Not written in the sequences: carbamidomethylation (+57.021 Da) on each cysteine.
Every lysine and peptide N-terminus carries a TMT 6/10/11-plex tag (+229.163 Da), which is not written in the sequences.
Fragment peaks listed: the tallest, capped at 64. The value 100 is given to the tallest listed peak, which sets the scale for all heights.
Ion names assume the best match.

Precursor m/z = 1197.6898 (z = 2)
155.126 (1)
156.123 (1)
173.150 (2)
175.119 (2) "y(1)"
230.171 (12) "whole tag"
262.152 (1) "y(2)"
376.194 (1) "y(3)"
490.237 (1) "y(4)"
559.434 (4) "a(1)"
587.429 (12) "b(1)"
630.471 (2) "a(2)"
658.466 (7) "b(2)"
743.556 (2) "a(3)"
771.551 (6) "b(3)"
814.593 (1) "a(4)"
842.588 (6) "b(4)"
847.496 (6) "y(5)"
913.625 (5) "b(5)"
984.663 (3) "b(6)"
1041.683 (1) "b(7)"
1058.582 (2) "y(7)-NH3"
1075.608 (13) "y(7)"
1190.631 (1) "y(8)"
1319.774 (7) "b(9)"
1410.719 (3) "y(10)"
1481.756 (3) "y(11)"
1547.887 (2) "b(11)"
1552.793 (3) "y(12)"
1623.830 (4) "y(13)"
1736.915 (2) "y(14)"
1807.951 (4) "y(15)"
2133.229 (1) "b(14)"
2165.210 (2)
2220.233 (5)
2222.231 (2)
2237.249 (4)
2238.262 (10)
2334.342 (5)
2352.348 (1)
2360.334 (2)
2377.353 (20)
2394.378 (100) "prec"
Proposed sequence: KALAAAGYDVEKNNSR
Conf.: confident, 99%
Alternative assignments: -
Formula: C96[13C]12H179N26[15N]3O31 | Monoisotopic mass: 2393.3635 Da | Intensity explained: 80% | Observed mass: 2393.365 Da | Stretches of unproven order: V10-E11

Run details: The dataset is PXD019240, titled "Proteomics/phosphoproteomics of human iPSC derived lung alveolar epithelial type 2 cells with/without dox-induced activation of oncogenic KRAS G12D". The sample is from Homo sapiens. Peptides were produced with trypsin as the protease. The peptides were measured on Q Exactive HF-X. Where isotope peaks gave a fragment's charge, it was converted to its singly charged m/z.